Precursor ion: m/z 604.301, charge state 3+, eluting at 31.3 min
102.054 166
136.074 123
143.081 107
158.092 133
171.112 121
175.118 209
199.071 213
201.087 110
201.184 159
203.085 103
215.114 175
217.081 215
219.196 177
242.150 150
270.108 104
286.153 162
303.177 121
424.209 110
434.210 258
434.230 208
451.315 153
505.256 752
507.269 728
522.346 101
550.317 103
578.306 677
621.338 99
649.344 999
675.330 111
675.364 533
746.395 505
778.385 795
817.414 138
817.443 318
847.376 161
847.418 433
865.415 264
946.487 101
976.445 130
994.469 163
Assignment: [iTRAQ8plex]-SDAAESEAAAVAMAGR
Est. probability: 0.99
Modified residues: an iTRAQ 8-plex tag on the N-terminus
Monoisotopic mass: 1809.8834 Da
Explained intensity: 84%
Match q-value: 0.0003
Organism: Felis catus
Observed mass: 1809.881 Da
Order taken from the database: S1-D2, A10-V11, A14-G15
Ions assigned: 175.118 = y1, 303.177 = y3, 434.210 = y4, 505.256 = y5, 675.364 = y7, 746.395 = y8, 817.443 = y9, 946.487 = y10, 507.269 = b2, 578.306 = b3, 649.344 = b4, 778.385 = b5, 865.415 = b6, 994.469 = b7, 158.092 = y1-NH3, 215.114 = y2-NH3, 286.153 = y3-NH3, 847.418 = b6-H2O, 976.445 = b7-H2O, 550.317 = a3, 143.081 = int AA, 171.112 = int AV, 199.071 = int ES-H2O, 201.087 = int AE, 203.085 = int AM, 217.081 = int ES, 242.150 = int AAV, 102.054 = Imm-E

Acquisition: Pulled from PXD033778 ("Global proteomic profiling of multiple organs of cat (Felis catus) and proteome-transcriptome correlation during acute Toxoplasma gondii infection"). The sample was obtained from Felis catus. The sample: time: 7 days post-infection. Digestion enzyme: trypsin. What were the spectra measured on? TripleTOF 5600.